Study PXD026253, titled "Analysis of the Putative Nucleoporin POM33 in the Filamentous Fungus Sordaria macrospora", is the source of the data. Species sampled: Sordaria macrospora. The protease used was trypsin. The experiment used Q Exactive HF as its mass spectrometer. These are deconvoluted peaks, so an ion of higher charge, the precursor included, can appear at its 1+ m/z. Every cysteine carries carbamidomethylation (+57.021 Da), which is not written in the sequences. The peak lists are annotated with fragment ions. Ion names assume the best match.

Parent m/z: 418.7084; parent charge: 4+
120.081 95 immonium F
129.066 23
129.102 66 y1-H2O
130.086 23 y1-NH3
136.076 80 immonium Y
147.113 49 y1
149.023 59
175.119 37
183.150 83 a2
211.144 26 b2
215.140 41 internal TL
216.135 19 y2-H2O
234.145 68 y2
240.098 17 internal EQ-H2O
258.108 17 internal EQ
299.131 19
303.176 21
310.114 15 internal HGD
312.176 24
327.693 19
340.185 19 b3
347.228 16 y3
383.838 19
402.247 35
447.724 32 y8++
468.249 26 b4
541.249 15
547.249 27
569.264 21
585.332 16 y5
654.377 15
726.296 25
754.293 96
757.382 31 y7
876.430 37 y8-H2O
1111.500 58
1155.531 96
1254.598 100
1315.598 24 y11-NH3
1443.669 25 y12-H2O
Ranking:
* PLEQYFHGDHTLSK - 99%
Molecular formula: C76H110N20O23
Calculated monoisotopic mass: 1670.8053 Da
Error: -0.5 ppm
Matched intensity: 54%
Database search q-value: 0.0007
Protein match: Chitin synthase (SMACR_03109, A0A8S8ZZ70)
Location: 464-477
Species: Sordaria macrospora
Stretches of unproven order: P1-L2, Y5-F6, G8-D9, H10-T11